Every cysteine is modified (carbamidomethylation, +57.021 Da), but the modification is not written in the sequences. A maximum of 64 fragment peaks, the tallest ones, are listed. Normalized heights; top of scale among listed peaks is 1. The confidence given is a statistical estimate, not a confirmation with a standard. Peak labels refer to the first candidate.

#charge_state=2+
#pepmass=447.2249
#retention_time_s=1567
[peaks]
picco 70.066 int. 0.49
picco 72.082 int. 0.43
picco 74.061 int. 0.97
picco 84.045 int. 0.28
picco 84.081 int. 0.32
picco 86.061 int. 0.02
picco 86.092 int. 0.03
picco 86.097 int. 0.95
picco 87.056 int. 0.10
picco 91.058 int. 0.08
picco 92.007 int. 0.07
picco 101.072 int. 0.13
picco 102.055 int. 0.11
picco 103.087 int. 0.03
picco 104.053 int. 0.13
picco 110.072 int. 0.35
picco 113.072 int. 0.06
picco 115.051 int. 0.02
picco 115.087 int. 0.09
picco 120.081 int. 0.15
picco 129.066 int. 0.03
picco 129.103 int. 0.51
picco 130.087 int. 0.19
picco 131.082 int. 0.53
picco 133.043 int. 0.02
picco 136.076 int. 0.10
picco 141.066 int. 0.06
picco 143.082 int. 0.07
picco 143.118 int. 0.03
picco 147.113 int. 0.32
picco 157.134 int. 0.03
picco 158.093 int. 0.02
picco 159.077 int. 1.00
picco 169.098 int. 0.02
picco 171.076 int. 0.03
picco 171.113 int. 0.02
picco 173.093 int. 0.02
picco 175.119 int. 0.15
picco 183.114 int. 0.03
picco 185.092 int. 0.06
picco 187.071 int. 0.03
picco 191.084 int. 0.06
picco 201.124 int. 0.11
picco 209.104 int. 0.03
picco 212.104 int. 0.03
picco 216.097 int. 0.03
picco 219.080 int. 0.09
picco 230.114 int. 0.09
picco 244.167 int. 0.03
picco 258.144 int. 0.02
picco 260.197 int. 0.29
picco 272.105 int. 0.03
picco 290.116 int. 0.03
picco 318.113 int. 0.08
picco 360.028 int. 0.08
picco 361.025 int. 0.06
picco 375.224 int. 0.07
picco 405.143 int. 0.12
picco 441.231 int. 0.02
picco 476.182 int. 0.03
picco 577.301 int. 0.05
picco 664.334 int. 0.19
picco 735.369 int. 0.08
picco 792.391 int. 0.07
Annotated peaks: [(74.061, "a1"), (84.081, "imm(K-NH3)"), (86.097, "imm(L/I)"), (101.072, "internal-GA-CO"), (104.053, "imm(M)"), (129.066, "internal-GA"), (129.103, "y1-H2O"), (130.087, "y1-NH3"), (131.082, "a2"), (141.066, "b2-H2O"), (147.113, "y1"), (159.077, "b2"), (187.071, "internal-AD"), (191.084, "internal-SM-CO"), (212.104, "b3-H2O"), (216.097, "internal-GAS"), (219.080, "internal-SM"), (230.114, "b3"), (260.197, "y2"), (272.105, "internal-ASM-H2O"), (290.116, "internal-ASM"), (318.113, "internal-MAD"), (375.224, "y3"), (405.143, "internal-SMAD"), (577.301, "y5"), (664.334, "y6"), (735.369, "y7"), (792.391, "y8")]
Interpretation: TGASMADIK
How sure: 99%
Chemical formula: C36H64N10O14S
Error: +3.2 ppm
Explained intensity: 66%
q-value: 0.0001
Precursor neutral mass: 892.435 Da
Residues whose order the peaks leave open: M5-A6

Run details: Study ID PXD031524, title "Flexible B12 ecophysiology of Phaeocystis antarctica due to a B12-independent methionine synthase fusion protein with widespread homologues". Organism: Phaeocystis antarctica. The sample was digested using trypsin. The mass spectrometer was Q Exactive.